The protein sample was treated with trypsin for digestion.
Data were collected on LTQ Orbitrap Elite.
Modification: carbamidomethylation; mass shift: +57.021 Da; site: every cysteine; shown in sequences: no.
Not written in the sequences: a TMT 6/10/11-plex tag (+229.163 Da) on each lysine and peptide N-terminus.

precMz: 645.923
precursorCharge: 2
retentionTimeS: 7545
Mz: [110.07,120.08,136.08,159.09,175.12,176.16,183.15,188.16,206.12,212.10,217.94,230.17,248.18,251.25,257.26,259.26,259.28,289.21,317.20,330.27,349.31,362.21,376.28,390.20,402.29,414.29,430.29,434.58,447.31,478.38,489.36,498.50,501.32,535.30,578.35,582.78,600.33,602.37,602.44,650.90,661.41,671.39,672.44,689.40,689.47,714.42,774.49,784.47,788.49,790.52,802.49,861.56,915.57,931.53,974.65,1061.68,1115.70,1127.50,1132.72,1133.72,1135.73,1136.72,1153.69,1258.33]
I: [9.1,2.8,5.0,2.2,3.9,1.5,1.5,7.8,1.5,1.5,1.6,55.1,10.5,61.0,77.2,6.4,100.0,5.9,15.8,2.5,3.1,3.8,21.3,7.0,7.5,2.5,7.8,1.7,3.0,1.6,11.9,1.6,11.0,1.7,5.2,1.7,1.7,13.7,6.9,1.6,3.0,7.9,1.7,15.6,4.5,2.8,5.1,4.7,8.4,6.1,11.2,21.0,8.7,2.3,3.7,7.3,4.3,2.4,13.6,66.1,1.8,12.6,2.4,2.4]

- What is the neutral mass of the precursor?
  First m/z − 1.00728, then × 2: 1289.831 Da.

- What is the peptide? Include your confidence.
  SIATSLLK - near certain, 99%

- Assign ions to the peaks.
  230.17 = cleaved tag | 289.21 = a1 | 317.20 = b1 | 376.28 = y1 | 402.29 = a2 | 430.29 = b2 | 489.36 = y2 | 501.32 = b3 | 602.37 = b4 | 602.44 = y3 | 661.41 = a5 | 671.39 = b5-H2O | 672.44 = y4-NH3 | 689.40 = b5 | 689.47 = y4 | 774.49 = a6 | 784.47 = b6-H2O | 790.52 = y5 | 802.49 = b6 | 861.56 = y6 | 915.57 = b7 | 974.65 = y7

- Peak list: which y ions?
  y1, y2, y3, y4, y5, y6 and y7.

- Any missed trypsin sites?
  None were missed.

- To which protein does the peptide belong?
  15-hydroxyprostaglandin dehydrogenase [NAD(+)] (MGAL_10B038608, A0A8B6H3X7), residues 20 to 27.